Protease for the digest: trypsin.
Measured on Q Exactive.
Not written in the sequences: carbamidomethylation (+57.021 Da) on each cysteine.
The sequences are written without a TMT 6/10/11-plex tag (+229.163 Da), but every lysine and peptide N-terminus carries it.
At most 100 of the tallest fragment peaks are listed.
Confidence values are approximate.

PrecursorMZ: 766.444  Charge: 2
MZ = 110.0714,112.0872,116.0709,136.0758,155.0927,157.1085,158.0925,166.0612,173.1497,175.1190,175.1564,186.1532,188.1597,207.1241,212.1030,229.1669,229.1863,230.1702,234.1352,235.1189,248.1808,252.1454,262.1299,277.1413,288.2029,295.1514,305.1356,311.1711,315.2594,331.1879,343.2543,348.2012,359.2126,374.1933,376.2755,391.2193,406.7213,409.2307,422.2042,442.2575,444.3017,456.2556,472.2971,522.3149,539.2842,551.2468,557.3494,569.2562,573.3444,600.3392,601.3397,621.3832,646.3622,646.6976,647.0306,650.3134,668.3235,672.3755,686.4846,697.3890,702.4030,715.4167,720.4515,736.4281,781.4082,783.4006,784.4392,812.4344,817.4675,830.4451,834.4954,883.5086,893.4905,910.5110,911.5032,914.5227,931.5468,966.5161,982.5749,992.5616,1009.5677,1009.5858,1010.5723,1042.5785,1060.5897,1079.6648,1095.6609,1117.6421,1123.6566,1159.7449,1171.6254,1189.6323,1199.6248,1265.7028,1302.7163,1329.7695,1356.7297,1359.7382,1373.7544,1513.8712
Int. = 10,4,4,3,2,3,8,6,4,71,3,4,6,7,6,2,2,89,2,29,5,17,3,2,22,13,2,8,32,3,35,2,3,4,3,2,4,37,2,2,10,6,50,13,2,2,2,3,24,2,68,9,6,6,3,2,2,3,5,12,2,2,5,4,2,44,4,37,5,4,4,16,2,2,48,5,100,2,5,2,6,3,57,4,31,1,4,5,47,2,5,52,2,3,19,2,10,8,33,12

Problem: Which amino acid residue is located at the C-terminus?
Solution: R, that is, arginine.

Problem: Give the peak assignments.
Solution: 175.1190 is y1+ +R | 409.2307 is y3+ +PH | 522.3149 is y4+ +L | 621.3832 is y5+ +V | 720.4515 is y6+ +V | 834.4954 is y7+ +N | 931.5468 is y8+ +P | 1060.5897 is y9+ +E | 1189.6323 is y10+ +E | 343.2543 is b1+ +I | 472.2971 is b2+ +E | 601.3397 is b3+ +E | 812.4344 is b5+ +PN | 911.5032 is b6+ +V | 1010.5723 is b7+ +V | 1123.6566 is b8+ +L | 157.1085 is y1-H2O+ | 158.0925 is y1-NH3+ | 295.1514 is y2-NH3+ | 391.2193 is y3-H2O+ | 817.4675 is y7-NH3+ | 914.5227 is y8-NH3+ | 1042.5785 is y9-H2O+ | 1171.6254 is y10-H2O+ | 893.4905 is b6-H2O+ | 992.5616 is b7-H2O+ | 315.2594 is a1+ | 444.3017 is a2+ | 573.3444 is a3+ | 784.4392 is a5+ | 883.5086 is a6+ | 982.5749 is a7+ | 1095.6609 is a8+ | 207.1241 is int(PH-CO) | 212.1030 is int(PN) | 235.1189 is int(PH) | 311.1711 is int(PNV) | 348.2012 is int(LPH) | 110.0714 is imm(H) | 112.0872 is imm(R-NH3) | 230.1702 is cleaved tag

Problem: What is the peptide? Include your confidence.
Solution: {"IEEPNVVLPHR": 0.99}